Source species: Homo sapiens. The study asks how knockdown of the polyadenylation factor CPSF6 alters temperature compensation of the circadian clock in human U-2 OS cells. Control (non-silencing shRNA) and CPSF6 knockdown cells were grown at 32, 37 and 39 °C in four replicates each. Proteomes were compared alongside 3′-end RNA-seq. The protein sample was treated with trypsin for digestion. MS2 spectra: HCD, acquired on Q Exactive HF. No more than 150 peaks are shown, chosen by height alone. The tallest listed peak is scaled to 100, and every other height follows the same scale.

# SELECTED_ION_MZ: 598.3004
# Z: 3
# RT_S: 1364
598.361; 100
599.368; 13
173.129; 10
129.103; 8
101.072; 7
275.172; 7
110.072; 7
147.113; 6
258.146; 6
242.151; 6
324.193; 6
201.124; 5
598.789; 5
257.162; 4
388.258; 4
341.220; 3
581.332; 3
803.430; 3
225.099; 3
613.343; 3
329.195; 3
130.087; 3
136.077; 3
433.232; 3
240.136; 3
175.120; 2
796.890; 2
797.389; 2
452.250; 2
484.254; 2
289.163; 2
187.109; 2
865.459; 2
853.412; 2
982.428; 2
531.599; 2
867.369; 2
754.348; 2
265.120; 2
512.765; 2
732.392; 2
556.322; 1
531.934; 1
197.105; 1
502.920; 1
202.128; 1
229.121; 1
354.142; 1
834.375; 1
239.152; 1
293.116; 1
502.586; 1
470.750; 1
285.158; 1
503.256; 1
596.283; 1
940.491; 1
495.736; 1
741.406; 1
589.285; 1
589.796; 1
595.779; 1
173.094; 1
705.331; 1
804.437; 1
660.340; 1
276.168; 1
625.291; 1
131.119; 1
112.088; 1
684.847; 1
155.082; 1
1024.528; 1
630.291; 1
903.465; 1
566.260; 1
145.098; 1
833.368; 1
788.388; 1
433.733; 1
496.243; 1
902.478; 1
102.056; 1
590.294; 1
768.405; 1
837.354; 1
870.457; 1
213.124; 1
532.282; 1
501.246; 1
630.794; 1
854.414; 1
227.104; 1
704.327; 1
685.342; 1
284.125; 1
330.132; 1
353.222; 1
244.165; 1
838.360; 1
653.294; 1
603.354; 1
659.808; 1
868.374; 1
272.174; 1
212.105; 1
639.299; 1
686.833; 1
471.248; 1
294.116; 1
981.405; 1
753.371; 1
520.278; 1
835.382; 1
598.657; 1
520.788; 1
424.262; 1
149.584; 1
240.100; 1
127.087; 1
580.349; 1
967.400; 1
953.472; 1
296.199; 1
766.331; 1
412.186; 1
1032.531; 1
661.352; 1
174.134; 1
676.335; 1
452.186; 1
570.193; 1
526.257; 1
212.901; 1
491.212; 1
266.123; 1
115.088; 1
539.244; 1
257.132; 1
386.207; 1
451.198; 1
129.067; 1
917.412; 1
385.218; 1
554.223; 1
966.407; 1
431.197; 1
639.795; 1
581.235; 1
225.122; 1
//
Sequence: TVSHEAEVHAESLQQK
Confidence in the match: 98%
PTMs: none
Formula: C75H121N23O28
Calculated mass: 1791.8751 Da
Matched intensity: 31%
Backbone bonds with an ion: 12 of 15
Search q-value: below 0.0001
Protein: Golgin subfamily B member 1 (GOLGB1, Q14789)
Observed mass: 1791.879 Da
Residues whose order the peaks leave open: T1-V2, E5-A6, L13-Q14
Annotated peaks: imm(Q) 101.072, imm(E) 102.056, imm(H) 110.072, y1-H2O 129.103, y1-NH3 130.087, y1 147.113, a2 173.129, a2 13C 174.134, b2 201.124, b2 13C 202.128, y2-H2O 257.162, y2-NH3 258.146, y2 275.172, int. EAE 330.132, int. SHE 354.142, y3-NH3 386.207, y8²⁺ 470.750, y8²⁺ 13C 471.248, b9²⁺ 495.736, y13³⁺ 502.586, y13³⁺ 13C 502.920, y13³⁺ 13C2 503.256, y9²⁺ 520.278, y14³⁺ 531.599, y14³⁺ 13C 531.934, b11²⁺ 595.779, b11²⁺ 13C 596.283, y5 603.354, b6 625.291, b12-H2O²⁺ 630.291, b12-H2O²⁺ 13C 630.794, b12²⁺ 639.299, b12²⁺ 13C 639.795, y12-NH3²⁺ 676.335, y12²⁺ 684.847, y12²⁺ 13C 685.342, b13-H2O²⁺ 686.833, y6 732.392, y13²⁺ 753.371, b7 754.348, y14-NH3²⁺ 788.388, y14²⁺ 796.890, y14²⁺ 13C 797.389, y7 803.430, y7 13C 804.437, b8 853.412, b8 13C 854.414, y8 940.491